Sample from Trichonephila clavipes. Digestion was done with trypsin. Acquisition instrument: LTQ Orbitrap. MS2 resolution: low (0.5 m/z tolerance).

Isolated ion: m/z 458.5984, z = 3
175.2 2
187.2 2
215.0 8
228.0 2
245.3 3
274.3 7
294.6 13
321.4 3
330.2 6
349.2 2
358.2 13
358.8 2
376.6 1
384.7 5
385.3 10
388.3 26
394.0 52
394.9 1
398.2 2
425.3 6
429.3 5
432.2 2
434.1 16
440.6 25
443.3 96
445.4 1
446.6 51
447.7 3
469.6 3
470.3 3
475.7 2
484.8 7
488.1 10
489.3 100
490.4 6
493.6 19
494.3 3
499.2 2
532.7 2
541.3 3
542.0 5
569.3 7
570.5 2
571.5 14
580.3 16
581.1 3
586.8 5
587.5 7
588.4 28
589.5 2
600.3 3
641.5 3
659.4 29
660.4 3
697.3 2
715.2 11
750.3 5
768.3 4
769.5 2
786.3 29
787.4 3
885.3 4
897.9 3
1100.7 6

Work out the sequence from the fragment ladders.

The precursor is at m/z 458.5984, its charge is 3+, and its neutral mass is 1372.773 Da.

y series (read from the C-terminus; start 19.018, water plus a proton):
y1 175.2: +156.2 = R
y3 388.3: +213.1 = a gap (could be G + R, or N + V, in either order)
y4 489.3: +101.0 = T
y5 588.4: +99.1 = V
y6 659.4: +71.0 = A
Last y ion to MH+: 714.4 = an unresolved gap

b ladder as read from the N-terminus, with a proton (1.007) as the base:
b2 215.0: +214.0 = a gap (could be D + V, or L/I + T, in either order)
b(n) 488.1: +273.1 = a gap (could be S + W, in either order)
b(n) 587.5: +99.4 = V
b(n) 715.2: +127.7 = K/Q
b(n) 786.3: +71.1 = A
b(n) 1100.7: +314.4 = a gap (could be K/Q + W, in either order)
Remainder from the last b ion to MH+ minus water: 255.1 = a gap (could be R + V, in either order)

b 1100.7 plus y 388.3 differs from the neutral mass plus two protons by 114.2 = N
b 1100.7 plus y 175.2 differs from the neutral mass plus two protons by 98.9 = V

Putting the steps together: <gap 214.0><gap 273.1>V(K/Q)AVTNVR. This is not a full sequence.

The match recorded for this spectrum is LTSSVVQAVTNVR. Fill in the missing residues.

214.0 Da is LT, whose residues add up to 214.132.
273.1 Da is SSV, whose residues add up to 273.132.
The whole peptide comes to 1372.767 Da, against 1372.773 measured.

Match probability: 99%
Fragment ions: 175.2 y1, 388.3 y3, 489.3 y4, 588.4 y5, 659.4 y6, 330.2 y6++, 580.3 y11++, 215.0 b2, 488.1 b5, 587.5 b6, 715.2 b7, 358.2 b7++, 786.3 b8, 394.0 b8++, 443.3 b9++, 1100.7 b11, 470.3 b5-H2O, 569.3 b6-H2O, 187.2 a2, 294.6 b6++ or y5++, 493.6 y9++ or b10++, 571.5 y11-H2O++ or y5-NH3, 490.4 y4 iso1, 589.5 y5 iso1, 660.4 y6 iso1